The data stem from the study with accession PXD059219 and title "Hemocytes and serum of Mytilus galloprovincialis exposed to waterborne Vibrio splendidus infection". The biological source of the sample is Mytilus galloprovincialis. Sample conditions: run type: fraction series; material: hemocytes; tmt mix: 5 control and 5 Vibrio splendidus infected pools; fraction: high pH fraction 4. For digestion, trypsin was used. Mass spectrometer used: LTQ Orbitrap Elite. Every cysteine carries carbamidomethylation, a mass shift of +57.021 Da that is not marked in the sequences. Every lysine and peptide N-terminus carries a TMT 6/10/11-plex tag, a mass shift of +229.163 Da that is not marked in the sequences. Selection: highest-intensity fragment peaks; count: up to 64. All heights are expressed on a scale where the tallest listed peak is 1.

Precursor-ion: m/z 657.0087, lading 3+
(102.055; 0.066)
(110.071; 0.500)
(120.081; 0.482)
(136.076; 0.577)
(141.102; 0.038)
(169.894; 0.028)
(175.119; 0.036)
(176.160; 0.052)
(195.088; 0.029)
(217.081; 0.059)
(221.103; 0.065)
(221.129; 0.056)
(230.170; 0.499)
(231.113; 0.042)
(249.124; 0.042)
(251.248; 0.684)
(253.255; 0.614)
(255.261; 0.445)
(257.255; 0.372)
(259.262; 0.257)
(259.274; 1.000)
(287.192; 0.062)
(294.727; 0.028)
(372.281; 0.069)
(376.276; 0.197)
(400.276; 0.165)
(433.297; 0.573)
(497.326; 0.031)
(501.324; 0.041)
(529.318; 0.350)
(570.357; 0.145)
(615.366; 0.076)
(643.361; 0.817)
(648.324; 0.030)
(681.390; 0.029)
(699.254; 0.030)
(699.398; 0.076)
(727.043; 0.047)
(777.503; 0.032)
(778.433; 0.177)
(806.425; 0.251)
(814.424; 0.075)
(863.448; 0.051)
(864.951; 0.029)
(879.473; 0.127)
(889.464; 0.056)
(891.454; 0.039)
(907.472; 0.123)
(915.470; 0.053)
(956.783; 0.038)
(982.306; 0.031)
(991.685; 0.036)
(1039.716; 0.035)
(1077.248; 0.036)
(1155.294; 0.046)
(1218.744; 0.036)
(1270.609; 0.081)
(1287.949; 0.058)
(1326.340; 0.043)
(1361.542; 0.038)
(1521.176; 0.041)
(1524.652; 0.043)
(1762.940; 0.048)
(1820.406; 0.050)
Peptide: GLENYTFTDEHGK
Est. probability: 99%
Other candidates: none
Elemental formula: C82[13C]8H135N19[15N]2O28
Calculated mass: 1967.9995 Da
From protein: ENTH domain-containing protein (MGAL_10B092341A, A0A8B6GQZ1)
Organism: Mytilus galloprovincialis
Order taken from the database: none
Fragment ions: 102.055 (immonium E); 110.071 (immonium H); 120.081 (immonium F); 136.076 (immonium Y); 195.088 (int HG); 217.081 (int TD); 221.129 (int TF-CO); 230.170 (intact tag); 231.113 (int TF-H2O); 249.124 (int TF); 287.192 (b1); 372.281 (a2); 376.276 (y1); 400.276 (b2); 433.297 (y2); 501.324 (a3); 529.318 (b3); 570.357 (y3); 615.366 (a4); 643.361 (b4); 681.390 (y4-H2O); 699.398 (y4); 778.433 (a5); 806.425 (b5); 814.424 (y5); 879.473 (a6); 889.464 (b6-H2O); 907.472 (b6); 915.470 (y6); 1270.609 (b9)